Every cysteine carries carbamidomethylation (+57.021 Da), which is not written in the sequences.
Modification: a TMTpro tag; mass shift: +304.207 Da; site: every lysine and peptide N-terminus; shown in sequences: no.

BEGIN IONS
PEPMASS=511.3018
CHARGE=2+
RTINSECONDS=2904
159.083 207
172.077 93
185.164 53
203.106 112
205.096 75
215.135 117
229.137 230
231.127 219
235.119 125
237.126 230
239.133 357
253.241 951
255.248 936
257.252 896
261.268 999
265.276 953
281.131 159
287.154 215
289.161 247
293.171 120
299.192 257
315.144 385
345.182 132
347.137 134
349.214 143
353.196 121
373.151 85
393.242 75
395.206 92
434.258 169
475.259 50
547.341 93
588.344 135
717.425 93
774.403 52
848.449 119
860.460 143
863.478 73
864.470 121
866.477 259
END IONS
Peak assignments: 289.16 y3; 434.26 b1; 475.26 y5; 547.34 b2; 588.34 y6
Match: ELVSGGR - 90%
Elemental formula: C37[13C]7H77N11[15N]2O14 | Calculated monoisotopic mass: 1020.5888 Da | Explained intensity: 7% | Bond coverage: 3 of 6 | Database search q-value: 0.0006 | Protein match: DNA replication licensing factor MCM7 (Mcm7, A0A8C2MVH8) | Species: Cricetulus griseus | Residues the ladder does not order: V3-S4, G5-R7

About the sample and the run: The specimen is from Cricetulus griseus. The sample: run type: fraction series; strain: CHO-K1 GS; material: cells; extract: tryptic peptides, high pH reversed-phase fraction; fraction: fraction 2. Enzyme: trypsin. Instrument of acquisition: timsTOF Pro.